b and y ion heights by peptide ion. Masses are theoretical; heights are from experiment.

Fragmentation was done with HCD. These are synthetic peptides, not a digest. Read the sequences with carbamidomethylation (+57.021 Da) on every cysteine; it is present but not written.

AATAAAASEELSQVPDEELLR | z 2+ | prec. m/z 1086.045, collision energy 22
175.119 6 y1
288.203 5 y2
386.203 5 b5
457.241 8 b6
528.278 8 b7
871.452 100 y7
873.395 14 b10
970.520 36 y8
986.479 18 b11
1073.511 5 b12
1098.579 9 y9
1185.611 25 y10
1201.570 8 b13
1298.695 9 y11
1300.638 33 b14
1427.738 5 y12
1643.812 8 y14

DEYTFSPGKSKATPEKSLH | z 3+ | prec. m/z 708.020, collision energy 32
156.077 100 y1
245.077 52 b2
269.161 12 y2
355.695 12 y6++
356.193 11 y3
408.140 9 b3
484.288 6 y4
509.188 9 b4
641.859 5 y12++
710.383 25 y6
733.902 29 y14++
807.436 33 y15++
811.431 10 y7
857.960 33 y16++
882.468 5 y8
939.491 13 y17++
1097.595 8 y10

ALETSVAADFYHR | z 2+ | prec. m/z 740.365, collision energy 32
175.119 17 y1
185.128 38 b2
312.178 10 y2
314.171 14 b3
415.219 7 b4
440.209 6 y7++
475.241 8 y3
489.743 3 y8++
502.251 4 b5
533.259 4 y9++
583.783 6 y10++
601.319 2 b6
622.310 39 y4
648.304 3 y11++
704.846 1 y12++
737.337 21 y5
808.374 47 y6
879.411 100 y7
978.479 42 y8
1065.511 46 y9
1166.559 41 y10
1295.601 19 y11

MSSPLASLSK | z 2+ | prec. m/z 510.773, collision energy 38
147.113 21 y1
219.080 28 b2
234.145 46 y2
306.112 7 b3
309.695 1 y6++
347.229 24 y3
358.221 67 y7++
401.737 4 y8++
434.261 58 y4
505.298 100 y5
618.382 55 y6
715.435 87 y7
802.467 33 y8
889.499 37 y9

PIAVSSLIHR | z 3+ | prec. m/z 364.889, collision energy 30
175.119 83 y1
211.144 40 b2
213.135 15 y3++
282.181 26 b3
312.178 72 y2
356.709 30 y6++
381.250 21 b4
406.243 13 y7++
425.262 81 y3
441.761 16 y8++
538.346 25 y4
625.378 21 y5
712.410 100 y6
811.478 14 y7

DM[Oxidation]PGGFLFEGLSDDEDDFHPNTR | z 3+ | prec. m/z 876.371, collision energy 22
175.119 1 y1
263.070 25 b2
417.144 3 b4
487.262 4 y4
621.234 1 b6
734.318 1 b7
809.342 4 y14++
873.864 6 y15++
881.386 1 b8
947.398 12 y16++
1003.940 11 y17++
1070.926 1 b19++
1077.474 4 y18++
1105.985 6 y19++
1134.496 5 y20++
1183.022 100 y21++

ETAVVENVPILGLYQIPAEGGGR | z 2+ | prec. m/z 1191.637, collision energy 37
175.119 9 y1
231.098 5 b2
232.140 2 y2
289.162 3 y3
302.135 38 b3
346.183 42 y4
401.203 30 b4
475.226 5 y5
500.271 14 b5
546.263 4 y6
629.314 4 b6
643.316 87 y7
743.357 5 b7
756.400 14 y8
842.425 4 b8
884.458 9 y9
1047.522 14 y10
1160.606 4 y11
1217.627 26 y12
1330.711 13 y13
1443.795 3 y14
1540.848 100 y15
1639.917 4 y16
1753.960 6 y17
1883.002 3 y18
1982.071 2 y19

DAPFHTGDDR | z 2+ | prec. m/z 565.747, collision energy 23
175.119 4 y1
187.071 3 b2
284.124 2 b3
290.146 26 y2
350.654 5 y6++
424.188 2 y7++
431.193 1 b4
462.194 3 y4
472.715 100 y8++
508.233 33 y9++
563.242 9 y5
568.251 5 b5
669.299 3 b6
700.301 9 y6
726.321 1 b7
841.348 20 b8
847.369 4 y7
944.422 5 y8
956.374 2 b9

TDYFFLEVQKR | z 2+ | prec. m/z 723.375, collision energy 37
175.119 33 y1
217.082 57 b2
303.214 8 y2
330.195 1 y5++
380.145 45 b3
386.737 3 y6++
431.272 12 y3
460.272 6 y7++
527.214 5 b4
530.341 40 y4
533.806 4 y8++
615.338 1 y9++
659.383 55 y5
674.282 2 b5
772.468 78 y6
787.366 1 b6
919.536 100 y7
1066.604 44 y8
1229.668 9 y9
1344.695 1 y10